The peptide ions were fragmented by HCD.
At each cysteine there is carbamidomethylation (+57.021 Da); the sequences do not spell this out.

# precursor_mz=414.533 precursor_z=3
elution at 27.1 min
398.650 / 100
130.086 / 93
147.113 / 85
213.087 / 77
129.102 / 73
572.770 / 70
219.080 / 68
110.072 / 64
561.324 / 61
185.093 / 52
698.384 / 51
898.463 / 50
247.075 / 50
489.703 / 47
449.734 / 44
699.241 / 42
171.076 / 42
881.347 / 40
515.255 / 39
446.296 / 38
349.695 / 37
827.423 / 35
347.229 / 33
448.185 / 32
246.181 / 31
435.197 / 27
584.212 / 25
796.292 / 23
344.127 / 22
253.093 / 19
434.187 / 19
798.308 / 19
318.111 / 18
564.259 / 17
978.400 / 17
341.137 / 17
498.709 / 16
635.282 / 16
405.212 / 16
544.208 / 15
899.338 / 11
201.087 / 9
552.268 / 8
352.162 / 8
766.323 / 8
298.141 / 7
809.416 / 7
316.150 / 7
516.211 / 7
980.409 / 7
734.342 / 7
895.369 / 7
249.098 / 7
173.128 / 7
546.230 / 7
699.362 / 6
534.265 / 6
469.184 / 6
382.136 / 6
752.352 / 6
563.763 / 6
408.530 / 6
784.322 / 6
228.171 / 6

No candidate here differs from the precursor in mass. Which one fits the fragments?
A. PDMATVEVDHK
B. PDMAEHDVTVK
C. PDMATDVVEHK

Pick B, PDMAEHDVTVK.

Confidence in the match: secure, 99%
Fragment ions:
110.072 → H immonium
129.102 → y(1)-18
130.086 → y(1)-17
147.113 → y(1)
185.093 → a(2)
201.087 → int(AE)
213.087 → b(2)
219.080 → int(DM-28)
228.171 → y(2)-18
246.181 → y(2)
247.075 → int(DM)
253.093 → int(HD)
298.141 → int(DVT-18)
316.150 → int(DVT)
318.111 → int(DMA)
341.137 → b(6)^2+
344.127 → b(3)
347.229 → y(3)
349.695 → y(6)^2+
352.162 → int(HDV)
382.136 → int(EHD)
398.650 → b(7)^2+
405.212 → y(7)-18^2+
408.530 → precursor-18^3+
446.296 → y(4)
448.185 → b(8)^2+
449.734 → y(8)^2+
469.184 → int(MAEH)
489.703 → b(9)-18^2+
498.709 → b(9)^2+
515.255 → y(9)^2+
516.211 → a(5)
544.208 → b(5)
561.324 → y(5)
563.763 → y(10)-18^2+
564.259 → y(10)-17^2+
572.770 → y(10)^2+
698.384 → y(6)
796.292 → b(7)
809.416 → y(7)-18
827.423 → y(7)
895.369 → b(8)
898.463 → y(8)
978.400 → b(9)-18